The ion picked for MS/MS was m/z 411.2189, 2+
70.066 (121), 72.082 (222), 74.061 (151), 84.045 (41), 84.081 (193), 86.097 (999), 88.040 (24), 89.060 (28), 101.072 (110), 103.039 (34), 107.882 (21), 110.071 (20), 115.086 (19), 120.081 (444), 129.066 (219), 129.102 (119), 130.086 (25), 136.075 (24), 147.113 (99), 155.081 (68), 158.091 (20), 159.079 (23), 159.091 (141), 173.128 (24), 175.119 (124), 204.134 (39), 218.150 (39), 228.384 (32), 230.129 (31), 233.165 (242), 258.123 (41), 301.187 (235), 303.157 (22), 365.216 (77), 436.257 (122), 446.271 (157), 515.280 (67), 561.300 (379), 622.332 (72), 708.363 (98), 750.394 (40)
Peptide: AGAWAFAK
Match probability: 0.99
Also possible: none found
Modifications: none | Elemental formula: C40H56N10O9 | Calculated mass: 820.4232 Da | Error: +0.1 ppm | Explained intensity: 34% | Bonds covered: 7 of 7 | From protein: Zinc metalloprotease (CCNA_03619, A0A0H3CCN8) | Organism: Caulobacter vibrioides
Fragment annotation: y1 at 147.113 | y2 at 218.150 | y3 at 365.216 | y4 at 436.257 | y5 at 622.332 | y7 at 750.394 | b2 at 129.066 | y1-H2O at 129.102 | y1-NH3 at 130.086 | y5-NH3^2 at 303.157 | a2 at 101.072 | immonium K-NH3 at 84.081 | immonium F at 120.081 | immonium W at 159.091

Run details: Species: Caulobacter vibrioides. Experimental condition: strain: NA1000 derivative; material: cells; extract: anti-FLAG co-immunoprecipitation after formaldehyde crosslinking. The digestion used trypsin. Acquisition: HCD on Q Exactive Plus.